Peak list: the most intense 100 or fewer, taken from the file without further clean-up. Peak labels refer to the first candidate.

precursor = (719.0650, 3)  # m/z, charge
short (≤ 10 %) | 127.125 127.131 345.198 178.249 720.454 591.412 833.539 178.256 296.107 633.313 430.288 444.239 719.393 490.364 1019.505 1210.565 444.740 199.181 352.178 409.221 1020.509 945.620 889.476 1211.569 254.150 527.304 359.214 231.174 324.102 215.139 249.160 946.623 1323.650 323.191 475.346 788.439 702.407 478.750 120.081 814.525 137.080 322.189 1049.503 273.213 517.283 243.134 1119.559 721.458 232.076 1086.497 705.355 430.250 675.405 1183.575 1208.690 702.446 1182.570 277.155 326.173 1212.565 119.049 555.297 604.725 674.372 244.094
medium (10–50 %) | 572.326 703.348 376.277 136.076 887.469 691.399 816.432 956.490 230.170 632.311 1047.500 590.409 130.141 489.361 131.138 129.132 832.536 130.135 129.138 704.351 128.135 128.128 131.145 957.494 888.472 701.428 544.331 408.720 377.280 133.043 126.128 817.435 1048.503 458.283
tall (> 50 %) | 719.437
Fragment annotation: y1 = 376.277, y2 = 489.361, y3 = 590.409, y5 = 832.536, y6 = 945.620, b1 = 359.214, b2 = 430.250, b3 = 517.283, b4 = 632.311, b5 = 703.348, b6 = 816.432, b7 = 887.469, b8 = 1047.500, b9 = 1210.565, b10 = 1323.650, y5-18 = 814.525, a6 = 788.439, a8 = 1019.505, a9 = 1182.570, TL internal = 215.139, AC[Carbamidomethyl] internal = 232.076, IE internal = 243.134, YL-28 internal = 249.160, YL internal = 277.155, C[Carbamidomethyl]Y-28 internal = 296.107, C[Carbamidomethyl]Y internal = 324.102, Imm-C(cam) = 133.043, Imm-Y = 136.076, whole tag = 230.170, tag reporter = 126.128, tag reporter = 127.125, tag reporter = 127.131, tag reporter = 128.128, tag reporter = 128.135, tag reporter = 129.132, tag reporter = 129.138, tag reporter = 130.135, tag reporter = 130.141, tag reporter = 131.138, tag reporter = 131.145, Imm-Y+i = 137.080, whole tag+i = 231.174, y1+i = 377.280, y2+i = 490.364, y3+i = 591.412, b4+i = 633.313, b5+i = 704.351, b5+2i = 705.355, b6+i = 817.435, y5+i = 833.539, b7+i = 888.472, b7+2i = 889.476, y6+i = 946.623, a8+i = 1020.509, b8+i = 1048.503, b8+2i = 1049.503, a9+i = 1183.575, b9+i = 1211.569, b9+2i = 1212.565
Top hit: [TMT6plex]-EASDALAC[Carbamidomethyl]YLIETLK[TMT6plex]
ID confidence: very strong, 99%
Also possible: none in contention
Elemental formula: C90[13C]8H161N19[15N]2O30S | Precursor error: +3.9 ppm | Matched intensity: 63% | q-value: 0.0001 | Order not shown by the fragments: I11-E12

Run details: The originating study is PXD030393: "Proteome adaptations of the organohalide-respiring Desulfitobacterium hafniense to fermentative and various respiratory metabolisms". Species of origin: Desulfitobacterium hafniense DCB-2. Protease: trypsin. Spectra from Orbitrap Fusion Lumos, fragmentation method HCD.